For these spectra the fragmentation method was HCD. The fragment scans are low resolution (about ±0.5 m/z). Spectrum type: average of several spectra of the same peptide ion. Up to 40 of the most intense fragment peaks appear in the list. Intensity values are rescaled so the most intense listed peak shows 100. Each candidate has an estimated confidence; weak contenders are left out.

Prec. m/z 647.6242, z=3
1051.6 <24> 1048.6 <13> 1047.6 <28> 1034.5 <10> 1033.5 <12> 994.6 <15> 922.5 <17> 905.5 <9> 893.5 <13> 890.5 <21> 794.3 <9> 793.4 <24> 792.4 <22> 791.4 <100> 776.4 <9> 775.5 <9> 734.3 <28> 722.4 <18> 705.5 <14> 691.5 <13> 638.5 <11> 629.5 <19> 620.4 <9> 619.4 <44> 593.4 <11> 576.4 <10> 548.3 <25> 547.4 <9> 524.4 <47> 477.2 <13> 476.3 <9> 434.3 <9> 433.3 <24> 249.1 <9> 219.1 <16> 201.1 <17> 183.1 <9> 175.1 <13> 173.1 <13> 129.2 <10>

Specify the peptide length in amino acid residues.
18 amino acid residues.

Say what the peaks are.
175.1	y1
249.1	b2-NH3
433.3	y4
434.3	y4 iso1
476.3	b4-H2O
477.2	b4-NH3
548.3	y5
593.4	b5
619.4	y6
620.4	y6 iso1
722.4	b6
734.3	y7
775.5	b7-H2O
791.4	y8
792.4	y8 iso1
793.4	b7
794.3	b7 iso1
890.5	y9
905.5	b8-NH3
922.5	b8
1033.5	b9-H2O
1034.5	b9-H2O iso1
1051.6	b9

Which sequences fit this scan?
QHIDVEAEEVGDADNSGR
Conf.: very high
Competing matches: n/a

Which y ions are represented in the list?
y1, y4, y5, y6, y7, y8 and y9.